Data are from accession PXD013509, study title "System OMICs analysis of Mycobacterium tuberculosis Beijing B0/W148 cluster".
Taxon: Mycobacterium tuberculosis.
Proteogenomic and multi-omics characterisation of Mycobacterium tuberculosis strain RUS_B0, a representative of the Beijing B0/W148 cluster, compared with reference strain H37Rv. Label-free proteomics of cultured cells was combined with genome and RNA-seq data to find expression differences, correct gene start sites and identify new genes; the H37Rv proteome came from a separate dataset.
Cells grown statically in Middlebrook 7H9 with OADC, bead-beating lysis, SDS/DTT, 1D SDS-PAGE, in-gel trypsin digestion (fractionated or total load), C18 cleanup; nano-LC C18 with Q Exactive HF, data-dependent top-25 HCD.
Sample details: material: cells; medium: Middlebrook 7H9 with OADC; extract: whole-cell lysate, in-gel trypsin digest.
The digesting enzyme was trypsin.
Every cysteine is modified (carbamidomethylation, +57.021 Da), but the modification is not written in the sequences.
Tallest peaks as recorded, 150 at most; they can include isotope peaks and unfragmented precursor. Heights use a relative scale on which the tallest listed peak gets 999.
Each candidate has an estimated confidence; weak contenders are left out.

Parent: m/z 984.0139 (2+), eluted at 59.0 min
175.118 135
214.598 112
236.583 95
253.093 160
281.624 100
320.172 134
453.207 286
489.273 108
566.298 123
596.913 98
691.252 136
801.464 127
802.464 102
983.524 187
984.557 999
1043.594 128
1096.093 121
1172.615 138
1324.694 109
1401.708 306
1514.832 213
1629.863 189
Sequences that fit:
  VTHDLTQEEIAQLVGASR: probable
Modified residues: none
Chemical formula: C83H139N25O30
Monoisotopic mass: 1966.0120 Da
Error: +0.6 ppm
Matched intensity: 52%
Bond coverage: 8 of 17
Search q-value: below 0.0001
Taxon: Mycobacterium tuberculosis
Measured neutral mass: 1966.013 Da
Order not fixed by the main ion series: V1-H3, T6-Q7, E9-I10, A11-L13, V14-S17
Marked peaks:
175.12 → y1 +R
489.27 → y5
801.46 → y8 +AQL
1043.59 → y10 +EI
1172.62 → y11 +E
1401.71 → y13 +TQ
1514.83 → y14 +L
1629.86 → y15 +D
453.21 → b4
566.30 → b5 +L
320.17 → b3-H2O
253.09 → HD internal
802.46 → y8 iso1